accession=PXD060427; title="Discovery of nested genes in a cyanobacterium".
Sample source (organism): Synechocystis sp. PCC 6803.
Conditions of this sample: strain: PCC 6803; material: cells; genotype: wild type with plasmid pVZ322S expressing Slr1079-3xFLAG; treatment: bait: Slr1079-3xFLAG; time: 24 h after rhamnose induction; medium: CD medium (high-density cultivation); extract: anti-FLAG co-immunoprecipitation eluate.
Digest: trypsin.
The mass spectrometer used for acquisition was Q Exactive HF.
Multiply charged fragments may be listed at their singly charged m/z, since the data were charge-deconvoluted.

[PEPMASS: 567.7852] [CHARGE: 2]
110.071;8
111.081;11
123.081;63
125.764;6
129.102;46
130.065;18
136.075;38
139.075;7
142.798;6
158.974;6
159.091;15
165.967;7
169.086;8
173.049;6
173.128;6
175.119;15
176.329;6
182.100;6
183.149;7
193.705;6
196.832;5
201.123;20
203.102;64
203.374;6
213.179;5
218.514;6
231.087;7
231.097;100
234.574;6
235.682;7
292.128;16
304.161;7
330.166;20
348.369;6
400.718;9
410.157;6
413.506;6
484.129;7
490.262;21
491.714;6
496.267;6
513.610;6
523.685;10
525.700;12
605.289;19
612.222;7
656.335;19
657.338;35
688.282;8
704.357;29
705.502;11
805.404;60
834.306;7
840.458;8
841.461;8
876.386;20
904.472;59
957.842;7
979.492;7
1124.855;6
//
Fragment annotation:
- b2, 231.097
- a2, 203.102
- y7, 805.404
- y8, 904.472
- y6, 704.357
- y4, 490.262
- b3, 330.166
- y5, 605.289
- y1, 175.119
Potential peptides: {"TEVTVDDISR": "99%"}
Monoisotopic mass: 1133.5564 Da | Error: -0.5 ppm | Explained intensity: 40% | Bonds covered: 6 of 9 | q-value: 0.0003 | Measured neutral mass: 1133.556 Da